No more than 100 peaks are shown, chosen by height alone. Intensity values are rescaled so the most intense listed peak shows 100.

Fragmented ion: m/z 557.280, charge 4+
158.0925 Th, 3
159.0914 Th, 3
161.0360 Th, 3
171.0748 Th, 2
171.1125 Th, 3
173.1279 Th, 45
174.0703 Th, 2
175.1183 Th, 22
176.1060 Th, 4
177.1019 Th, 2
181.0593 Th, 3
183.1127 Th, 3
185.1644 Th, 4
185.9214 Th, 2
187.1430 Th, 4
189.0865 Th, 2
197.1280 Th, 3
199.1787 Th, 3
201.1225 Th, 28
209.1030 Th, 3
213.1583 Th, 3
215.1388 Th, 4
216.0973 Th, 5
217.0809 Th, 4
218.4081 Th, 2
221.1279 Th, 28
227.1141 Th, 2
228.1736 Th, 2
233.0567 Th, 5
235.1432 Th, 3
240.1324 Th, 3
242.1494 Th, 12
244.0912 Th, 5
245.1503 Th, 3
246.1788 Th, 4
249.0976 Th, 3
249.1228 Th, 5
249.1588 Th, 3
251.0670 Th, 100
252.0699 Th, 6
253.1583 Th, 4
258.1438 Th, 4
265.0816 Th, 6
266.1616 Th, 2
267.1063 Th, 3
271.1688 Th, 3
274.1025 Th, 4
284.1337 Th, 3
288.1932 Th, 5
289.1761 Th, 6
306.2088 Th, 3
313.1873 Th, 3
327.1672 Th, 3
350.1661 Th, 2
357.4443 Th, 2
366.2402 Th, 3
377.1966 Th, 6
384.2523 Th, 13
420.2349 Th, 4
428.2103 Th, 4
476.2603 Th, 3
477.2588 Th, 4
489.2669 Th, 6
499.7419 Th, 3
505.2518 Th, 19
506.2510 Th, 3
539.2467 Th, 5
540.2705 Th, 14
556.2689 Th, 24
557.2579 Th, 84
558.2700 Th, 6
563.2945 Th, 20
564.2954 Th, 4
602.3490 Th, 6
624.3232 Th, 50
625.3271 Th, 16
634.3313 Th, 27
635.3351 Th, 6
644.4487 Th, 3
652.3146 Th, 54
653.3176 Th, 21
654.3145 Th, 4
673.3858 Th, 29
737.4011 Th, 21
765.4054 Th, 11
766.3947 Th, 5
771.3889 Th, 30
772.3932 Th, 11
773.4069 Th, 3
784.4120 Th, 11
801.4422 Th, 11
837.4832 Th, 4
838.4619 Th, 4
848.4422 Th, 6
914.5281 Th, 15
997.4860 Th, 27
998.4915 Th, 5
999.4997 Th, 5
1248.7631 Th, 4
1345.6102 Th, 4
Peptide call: SRGFGFITFTNPEHASVAMR selected as M+1 - probable
Mods: none; Calculated monoisotopic mass: 2224.0848 Da; Intensity explained: 38%; Backbone bonds with an ion: 10 of 19; Order taken from the database: S1-G5, T8-N11, P12-E13, A18-M19
Peak assignments:
y1 175.1183
y3 377.1966
y4 476.2603
y5 563.2945
y6 634.3313
y7 771.3889
y9 997.4860
b5 505.2518
b6 652.3146
b7 765.4054
y1-NH3 158.0925
b2-NH3 227.1141
b3-NH3 284.1337
b8-H2O 848.4422
a6 624.3232
a7 737.4011
internal-ASV-H2O 240.1324
internal-ASV 258.1438
b5 13C 506.2510
y5 13C 564.2954
a6 13C 625.3271
y6 13C 635.3351
b6 13C 653.3176
y7 13C 772.3932
y9 13C 998.4915
y9 13C2 999.4997

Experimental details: Sample species: Homo sapiens. The enzyme used for digestion was trypsin. Frag. method: HCD.